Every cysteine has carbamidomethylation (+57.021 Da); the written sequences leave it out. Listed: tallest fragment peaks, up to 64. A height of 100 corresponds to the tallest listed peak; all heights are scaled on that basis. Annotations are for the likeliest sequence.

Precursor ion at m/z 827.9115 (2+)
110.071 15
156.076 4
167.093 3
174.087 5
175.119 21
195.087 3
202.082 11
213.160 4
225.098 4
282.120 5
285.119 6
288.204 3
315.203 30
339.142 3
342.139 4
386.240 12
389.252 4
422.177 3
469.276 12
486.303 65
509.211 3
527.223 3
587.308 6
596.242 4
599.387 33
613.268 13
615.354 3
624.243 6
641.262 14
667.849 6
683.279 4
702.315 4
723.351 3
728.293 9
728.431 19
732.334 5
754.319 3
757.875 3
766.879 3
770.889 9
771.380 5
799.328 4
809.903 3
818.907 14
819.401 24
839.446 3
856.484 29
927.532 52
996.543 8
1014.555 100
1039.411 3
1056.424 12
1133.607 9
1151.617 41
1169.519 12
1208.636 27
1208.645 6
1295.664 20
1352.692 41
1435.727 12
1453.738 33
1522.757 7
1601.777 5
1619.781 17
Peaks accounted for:
- 175.119: y1 +R
- 288.204: y2 +I
- 389.252: y3 +T
- 486.303: y4 +P
- 599.387: y5 +L
- 728.431: y6 +E
- 856.484: y7 +Q
- 927.532: y8 +A
- 1014.555: y9 +S
- 1151.617: y10 +H
- 1208.636: y11 +G
- 1295.664: y12 +S
- 1352.692: y13 +G
- 1453.738: y14 +T
- 770.889: y15^2+ +S
- 202.082: b2 +NS
- 641.262: b7
- 728.293: b8 +S
- 799.328: b9 +A
- 1056.424: b11 +QE
- 1169.519: b12 +L
- 469.276: y4-NH3
- 996.543: y9-H2O
- 1133.607: y10-H2O
- 667.849: y13-H2O^2+
- 1435.727: y14-H2O
- 1522.757: y15-H2O
- 285.119: b3-H2O
- 342.139: b4-H2O
- 624.243: b7-NH3
- 1039.411: b11-NH3
- 732.334: b15-NH3^2+
- 174.087: a2
- 613.268: a7
- 818.907: parent-H2O^2+
- 819.401: parent-NH3^2+
- 167.093: int(GH-CO)
- 195.087: int(GH)
- 225.098: int(HS)
- 282.120: int(SGH)
- 339.142: int(GSGH)
- 110.071: H immonium
Call: NSTGSGHSAQELPTIR, firm
PTMs: none; Elemental formula: C67H111N23O26; Precursor error: +0.8 ppm; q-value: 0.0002; Neutral mass: 1653.808 Da

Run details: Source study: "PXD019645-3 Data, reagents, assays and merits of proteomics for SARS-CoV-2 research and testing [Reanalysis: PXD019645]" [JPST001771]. Conditions of this sample: material: cells. Digest: trypsin. The data come from Orbitrap Fusion Lumos.